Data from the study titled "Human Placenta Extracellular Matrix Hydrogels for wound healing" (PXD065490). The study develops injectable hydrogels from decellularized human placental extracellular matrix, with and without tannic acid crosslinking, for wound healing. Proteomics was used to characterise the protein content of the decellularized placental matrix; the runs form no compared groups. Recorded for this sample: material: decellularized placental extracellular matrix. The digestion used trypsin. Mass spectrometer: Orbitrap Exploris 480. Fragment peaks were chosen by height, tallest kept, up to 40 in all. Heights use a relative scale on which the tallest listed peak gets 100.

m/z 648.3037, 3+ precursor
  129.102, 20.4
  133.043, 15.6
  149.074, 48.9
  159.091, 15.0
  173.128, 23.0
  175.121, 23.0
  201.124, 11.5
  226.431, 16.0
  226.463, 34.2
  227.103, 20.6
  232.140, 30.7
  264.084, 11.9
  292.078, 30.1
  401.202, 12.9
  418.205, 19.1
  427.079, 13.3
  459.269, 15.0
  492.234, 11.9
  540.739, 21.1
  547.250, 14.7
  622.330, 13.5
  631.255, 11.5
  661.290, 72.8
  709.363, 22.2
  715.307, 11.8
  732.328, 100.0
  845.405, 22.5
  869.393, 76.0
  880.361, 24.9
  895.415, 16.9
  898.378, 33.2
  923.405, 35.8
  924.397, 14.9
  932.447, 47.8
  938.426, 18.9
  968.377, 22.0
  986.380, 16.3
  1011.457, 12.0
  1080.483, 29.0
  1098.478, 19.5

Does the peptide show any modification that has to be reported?
Yes, record carbamidomethylation on C5.

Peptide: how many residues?
A total of 17 residues.

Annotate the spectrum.
133.043,imm C(cam)
173.128,IS-CO internal
175.121,y1
201.124,IS internal
418.205,y3
540.739,b10-H2O++
547.250,y4
661.290,y5
715.307,y6-NH3
732.328,y6
845.405,y7
880.361,b8-H2O
898.378,b8
932.447,y8
1011.457,b9
1080.483,b10-H2O
1098.478,b10

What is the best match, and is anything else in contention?
EELHC[+57.0215]ATGISLANEQDR - 99%